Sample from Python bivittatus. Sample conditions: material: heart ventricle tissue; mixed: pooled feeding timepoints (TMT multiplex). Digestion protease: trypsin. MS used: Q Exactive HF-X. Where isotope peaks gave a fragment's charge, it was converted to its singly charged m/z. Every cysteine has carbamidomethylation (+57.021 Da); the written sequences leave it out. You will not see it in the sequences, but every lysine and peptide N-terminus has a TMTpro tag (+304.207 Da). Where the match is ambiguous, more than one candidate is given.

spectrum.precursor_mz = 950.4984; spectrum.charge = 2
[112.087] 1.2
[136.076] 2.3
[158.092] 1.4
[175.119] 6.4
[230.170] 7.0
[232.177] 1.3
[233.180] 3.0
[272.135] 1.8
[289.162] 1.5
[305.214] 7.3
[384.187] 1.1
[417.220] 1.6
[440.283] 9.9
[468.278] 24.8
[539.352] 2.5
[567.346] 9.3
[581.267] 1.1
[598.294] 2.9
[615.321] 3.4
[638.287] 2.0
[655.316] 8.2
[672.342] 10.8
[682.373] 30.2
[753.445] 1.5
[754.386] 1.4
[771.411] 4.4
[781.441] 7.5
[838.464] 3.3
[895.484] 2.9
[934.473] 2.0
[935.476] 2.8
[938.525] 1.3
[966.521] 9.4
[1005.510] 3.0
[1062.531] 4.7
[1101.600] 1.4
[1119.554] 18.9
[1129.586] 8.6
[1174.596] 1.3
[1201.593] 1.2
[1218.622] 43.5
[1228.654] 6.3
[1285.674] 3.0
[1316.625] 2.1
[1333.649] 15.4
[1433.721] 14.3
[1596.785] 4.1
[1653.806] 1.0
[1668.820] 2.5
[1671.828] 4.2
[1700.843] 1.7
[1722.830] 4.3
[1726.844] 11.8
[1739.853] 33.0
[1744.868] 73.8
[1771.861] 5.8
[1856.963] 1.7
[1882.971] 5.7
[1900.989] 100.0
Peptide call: YVDVGGAYVGPTQNR (firm, 99%)
Modified residues: only the fixed ones
Calculated mass: 1898.9811 Da
Bond coverage: 13 of 14
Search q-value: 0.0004
Observed mass: 1898.982 Da
Matched peaks:
[112.087] 1.2 immonium R-17
[136.076] 2.3 immonium Y
[158.092] 1.4 y(1)-17
[175.119] 6.4 y(1)
[230.170] 7.0 ?
[232.177] 1.3 ?
[233.180] 3.0 ?
[272.135] 1.8 y(2)-17
[289.162] 1.5 y(2)
[305.214] 7.3 tag ion
[384.187] 1.1 internal-GPTQ
[417.220] 1.6 y(3)
[440.283] 9.9 a(1)
[468.278] 24.8 b(1)
[539.352] 2.5 a(2)
[567.346] 9.3 b(2)
[581.267] 1.1 ?
[598.294] 2.9 y(5)-17
[615.321] 3.4 y(5)
[638.287] 2.0 ?
[655.316] 8.2 y(6)-17
[672.342] 10.8 y(6)
[682.373] 30.2 b(3)
[753.445] 1.5 a(4)
[754.386] 1.4 y(7)-17
[771.411] 4.4 y(7)
[781.441] 7.5 b(4)
[838.464] 3.3 b(5)
[895.484] 2.9 b(6)
[934.473] 2.0 y(8)
[935.476] 2.8 ?
[938.525] 1.3 a(7)
[966.521] 9.4 b(7)
[1005.510] 3.0 y(9)
[1062.531] 4.7 y(10)
[1101.600] 1.4 ?
[1119.554] 18.9 y(11)
[1129.586] 8.6 b(8)
[1174.596] 1.3 ?
[1201.593] 1.2 y(12)-17
[1218.622] 43.5 y(12)
[1228.654] 6.3 b(9)
[1285.674] 3.0 b(10)
[1316.625] 2.1 y(13)-17
[1333.649] 15.4 y(13)
[1433.721] 14.3 ?
[1596.785] 4.1 ?
[1653.806] 1.0 ?
[1668.820] 2.5 ?
[1671.828] 4.2 ?
[1700.843] 1.7 ?
[1722.830] 4.3 ?
[1726.844] 11.8 ?
[1739.853] 33.0 ?
[1744.868] 73.8 ?
[1771.861] 5.8 ?
[1856.963] 1.7 ?
[1882.971] 5.7 ?
[1900.989] 100.0 ?